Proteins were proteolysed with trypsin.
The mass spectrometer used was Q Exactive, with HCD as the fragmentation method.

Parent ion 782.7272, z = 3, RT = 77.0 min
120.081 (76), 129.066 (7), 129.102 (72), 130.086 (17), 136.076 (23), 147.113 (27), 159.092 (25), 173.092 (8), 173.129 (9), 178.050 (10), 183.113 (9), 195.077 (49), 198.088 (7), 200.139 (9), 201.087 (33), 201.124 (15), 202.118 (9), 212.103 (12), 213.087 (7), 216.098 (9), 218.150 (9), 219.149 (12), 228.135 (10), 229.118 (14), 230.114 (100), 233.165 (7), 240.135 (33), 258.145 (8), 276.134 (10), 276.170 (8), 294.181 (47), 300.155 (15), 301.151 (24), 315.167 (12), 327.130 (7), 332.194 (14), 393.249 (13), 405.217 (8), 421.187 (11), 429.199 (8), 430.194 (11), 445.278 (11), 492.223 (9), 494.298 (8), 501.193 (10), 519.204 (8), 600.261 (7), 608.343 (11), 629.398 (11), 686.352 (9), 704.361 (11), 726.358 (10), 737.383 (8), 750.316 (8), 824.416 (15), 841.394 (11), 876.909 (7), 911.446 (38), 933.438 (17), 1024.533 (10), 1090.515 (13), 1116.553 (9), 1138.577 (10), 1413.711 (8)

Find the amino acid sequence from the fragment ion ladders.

Precursor record: m/z 782.7272 | charge 3+ | neutral mass 2345.160 Da.

y ladder (C-terminus first), start = water + proton (19.018):
y1 147.113: +128.095 = K
y2 294.181: +147.068 = F
y3 393.249: +99.068 = V
y4 494.298: +101.049 = T
y5 608.343: +114.045 = N
y6 737.383: +129.040 = E
y7 824.416: +87.033 = S
y8 911.446: +87.030 = S
y9 1024.533: +113.087 = L/I
y10 1138.577: +114.044 = N
y12 1413.711: +275.134 = possibly F + Q, or K + M(+15.99)
What remains between the final y ion and the whole peptide (MH+)? 932.46 = an unresolved gap

b series | from N-terminus | start H+ (1.007):
b2 230.114: +229.107 = possibly Q + T
b3 301.151: +71.037 = A
b4 430.194: +129.043 = E

From b 430.194, y 1413.711 and the neutral mass: 503.27 = an unresolved gap

From these steps alone: <gap 229.107>AE<gap 503.27><gap 275.134>NLSSENTVFK. I and L are not distinguished.

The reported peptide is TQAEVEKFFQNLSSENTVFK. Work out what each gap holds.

229.107: TQ, 229.106 by calculation
503.27: VEKF, 503.274 by calculation
275.134: FQ, 275.127 by calculation
Its calculated mass is 2345.154 Da, and the precursor gives 2345.160.

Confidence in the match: 99%
Peak assignments: 120.081: F immonium; 129.102: y(1)-H2O; 130.086: y(1)-NH3; 147.113: y(1); 173.092: int AE-CO; 173.129: int LS-CO; 183.113: int LS-H2O; 198.088: int NT-H2O; 200.139: int NL-CO; 201.087: int AE; 201.124: int LS; 202.118: a(2); 212.103: b(2)-H2O; 213.087: b(2)-NH3; 216.098: int NT; 228.135: int NL; 229.118: int EV; 230.114: b(2); 240.135: int EK-H2O; 258.145: int EK; 276.134: int FQ; 276.170: y(2)-H2O; 294.181: y(2); 300.155: int AEV; 301.151: b(3); 315.167: int NLS; 393.249: y(3); 405.217: int EKF; 429.199: int AEVE; 430.194: b(4); 494.298: y(4); 608.343: y(5); 737.383: y(6); 824.416: y(7); 911.446: y(8); 1024.533: y(9); 1138.577: y(10); 1413.711: y(12)